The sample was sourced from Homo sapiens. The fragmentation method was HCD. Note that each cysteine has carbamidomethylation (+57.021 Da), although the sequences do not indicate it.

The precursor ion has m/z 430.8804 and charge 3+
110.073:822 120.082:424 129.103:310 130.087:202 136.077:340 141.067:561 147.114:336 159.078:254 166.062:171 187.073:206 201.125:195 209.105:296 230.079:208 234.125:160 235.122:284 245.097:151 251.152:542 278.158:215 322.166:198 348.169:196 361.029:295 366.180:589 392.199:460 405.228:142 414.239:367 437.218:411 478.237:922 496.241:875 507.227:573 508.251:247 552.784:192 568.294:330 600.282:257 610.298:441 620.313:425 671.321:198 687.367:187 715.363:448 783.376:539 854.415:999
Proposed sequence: ADLHAYLDNMK
Probability: 0.99
Modifications: none; Chemical formula: C56H87N15O18S; Monoisotopic mass: 1289.6074 Da; Precursor mass error: +9.2 ppm; Share of listed intensity explained: 65%; Bond coverage: 10 of 10; Source protein: Tyrosine--tRNA ligase, cytoplasmic (YARS1, P54577); Location: 74-84; Neutral mass: 1289.619 Da; Order not fixed by the main ion series: none
Interpreted peaks: [(147.114, "y1"), (278.158, "y2"), (392.199, "y3"), (507.227, "y4"), (620.313, "y5"), (783.376, "y6"), (854.415, "y7"), (496.241, "y8^2"), (552.784, "y9^2"), (610.298, "y10^2"), (187.073, "b2"), (437.218, "b4"), (508.251, "b5"), (671.321, "b6"), (129.103, "y1-18"), (130.087, "y1-17"), (159.078, "a2"), (209.105, "int HA"), (230.079, "int DN"), (251.152, "int LH"), (366.180, "int DLH"), (110.073, "imm H"), (136.077, "imm Y")]